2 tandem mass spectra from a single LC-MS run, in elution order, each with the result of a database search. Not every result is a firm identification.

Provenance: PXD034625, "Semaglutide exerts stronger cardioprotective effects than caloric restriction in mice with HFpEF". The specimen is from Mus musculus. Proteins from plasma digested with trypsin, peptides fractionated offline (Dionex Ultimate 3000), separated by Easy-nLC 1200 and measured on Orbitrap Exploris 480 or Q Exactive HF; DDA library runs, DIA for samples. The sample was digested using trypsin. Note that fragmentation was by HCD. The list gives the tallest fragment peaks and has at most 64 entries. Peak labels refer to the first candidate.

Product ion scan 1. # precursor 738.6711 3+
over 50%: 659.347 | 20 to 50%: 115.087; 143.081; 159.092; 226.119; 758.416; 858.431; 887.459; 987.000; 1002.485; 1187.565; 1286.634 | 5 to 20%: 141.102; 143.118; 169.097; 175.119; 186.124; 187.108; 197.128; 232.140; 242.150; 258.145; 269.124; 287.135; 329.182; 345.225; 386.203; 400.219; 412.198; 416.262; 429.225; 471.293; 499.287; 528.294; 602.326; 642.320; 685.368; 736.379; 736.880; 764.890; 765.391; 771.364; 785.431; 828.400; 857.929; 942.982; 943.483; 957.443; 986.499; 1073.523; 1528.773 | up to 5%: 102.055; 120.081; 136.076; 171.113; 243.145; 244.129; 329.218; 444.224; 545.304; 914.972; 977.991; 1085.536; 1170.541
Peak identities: none
Rank 1: not identified

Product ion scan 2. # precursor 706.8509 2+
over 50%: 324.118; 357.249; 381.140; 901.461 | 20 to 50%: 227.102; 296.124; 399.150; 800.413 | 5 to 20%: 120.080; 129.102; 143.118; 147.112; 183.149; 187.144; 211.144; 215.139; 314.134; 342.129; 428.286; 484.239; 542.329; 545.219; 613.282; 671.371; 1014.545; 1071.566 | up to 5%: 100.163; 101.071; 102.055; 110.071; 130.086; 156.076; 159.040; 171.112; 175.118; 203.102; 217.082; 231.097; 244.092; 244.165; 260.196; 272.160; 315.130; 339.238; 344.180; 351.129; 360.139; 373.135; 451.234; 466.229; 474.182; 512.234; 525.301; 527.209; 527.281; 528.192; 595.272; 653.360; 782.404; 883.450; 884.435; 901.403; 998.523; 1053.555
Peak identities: none
Rank 1: unassigned